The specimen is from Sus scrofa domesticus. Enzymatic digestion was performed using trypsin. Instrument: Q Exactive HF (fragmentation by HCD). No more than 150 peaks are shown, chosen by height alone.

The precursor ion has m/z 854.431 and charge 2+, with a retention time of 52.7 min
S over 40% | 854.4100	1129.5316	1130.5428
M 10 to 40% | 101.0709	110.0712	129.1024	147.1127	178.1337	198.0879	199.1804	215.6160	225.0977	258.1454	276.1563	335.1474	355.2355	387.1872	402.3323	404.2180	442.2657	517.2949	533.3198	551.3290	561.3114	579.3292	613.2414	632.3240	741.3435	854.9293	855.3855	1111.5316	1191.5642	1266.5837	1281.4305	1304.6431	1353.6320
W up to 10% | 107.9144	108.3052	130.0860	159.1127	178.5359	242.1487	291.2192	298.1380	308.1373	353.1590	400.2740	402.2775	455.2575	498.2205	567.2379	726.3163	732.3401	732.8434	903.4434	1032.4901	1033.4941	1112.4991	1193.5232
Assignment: LIQSHPEAAEDLQEK
Chance of being right: 99%
Chemical formula: C73H118N20O27
Calculated mass: 1706.8475 Da
Intensity explained: 70%
Cleavages seen: 11 of 14
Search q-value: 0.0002
Source protein: Spectrin alpha chain, non-erythrocytic 1 (SPTAN1, A0A0B8RZ36)
Measured neutral mass: 1706.847 Da
Peak identities:
1129.5316: y10
1130.5428: y10 isotope
551.3290: a5
1191.5642: b11
199.1804: a2
258.1454: y2-H2O
110.0712: imm. H
101.0709: imm. Q
517.2949: y4
355.2355: b3
561.3114: b5-H2O
276.1563: y2
1304.6431: b12
129.1024: y1-H2O
335.1474: internal QSH-H2O
387.1872: y3-NH3
225.0977: internal SH
1266.5837: y11
442.2657: b4
147.1127: y1
579.3292: b5
1353.6320: y12
741.3435: y13 2+
1111.5316: y10-H2O
632.3240: y5
404.2180: y3
732.8434: y13-NH3 2+
1112.4991: y10-NH3
1033.4941: y9 isotope
242.1487: internal IQ
130.0860: y1-NH3
1032.4901: y9
353.1590: internal QSH
903.4434: y8
732.3401: y13-H2O 2+
298.1380: internal PEA
498.2205: internal PEAAE